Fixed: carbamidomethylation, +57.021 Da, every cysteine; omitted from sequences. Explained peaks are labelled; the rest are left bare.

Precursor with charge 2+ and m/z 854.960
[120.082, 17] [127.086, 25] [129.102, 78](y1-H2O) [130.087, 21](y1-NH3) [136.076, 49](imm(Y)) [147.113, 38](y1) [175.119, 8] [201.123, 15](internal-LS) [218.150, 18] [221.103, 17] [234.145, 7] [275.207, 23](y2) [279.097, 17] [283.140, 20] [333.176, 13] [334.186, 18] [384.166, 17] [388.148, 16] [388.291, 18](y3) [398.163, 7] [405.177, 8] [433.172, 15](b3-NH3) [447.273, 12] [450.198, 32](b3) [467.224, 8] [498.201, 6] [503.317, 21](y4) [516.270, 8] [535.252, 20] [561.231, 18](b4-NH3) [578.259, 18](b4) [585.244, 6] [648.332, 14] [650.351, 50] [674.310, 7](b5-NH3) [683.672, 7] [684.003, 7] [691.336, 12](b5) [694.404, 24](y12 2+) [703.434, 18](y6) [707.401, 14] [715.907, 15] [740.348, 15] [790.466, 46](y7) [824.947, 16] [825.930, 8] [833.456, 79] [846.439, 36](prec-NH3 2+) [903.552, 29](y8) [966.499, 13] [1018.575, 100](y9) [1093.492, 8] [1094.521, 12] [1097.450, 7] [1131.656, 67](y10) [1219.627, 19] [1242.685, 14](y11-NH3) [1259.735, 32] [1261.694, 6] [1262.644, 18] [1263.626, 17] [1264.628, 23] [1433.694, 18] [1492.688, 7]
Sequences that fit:
1. [Carbamyl]-YDKQIDLSTVDLKK | firm, 98%
PTMs: carbamylation on the N-terminus
Chemical formula: C75H125N19O26
Theoretical neutral mass: 1707.9043 Da
Share of listed intensity explained: 51%
Protein match: Mesencephalic astrocyte-derived neurotrophic factor (MANF, P55145)
Protein positions: 121-134
Observed mass: 1707.905 Da
Stretches of unproven order: Y1-D2, T9-V10

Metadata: In terms of species, the sample is from Homo sapiens. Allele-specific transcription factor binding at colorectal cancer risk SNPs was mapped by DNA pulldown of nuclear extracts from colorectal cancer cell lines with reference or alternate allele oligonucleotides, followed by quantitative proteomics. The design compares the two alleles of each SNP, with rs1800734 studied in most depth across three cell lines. Sample conditions: strain: LoVo. The proteins were cleaved with trypsin. The fragmentation method was HCD.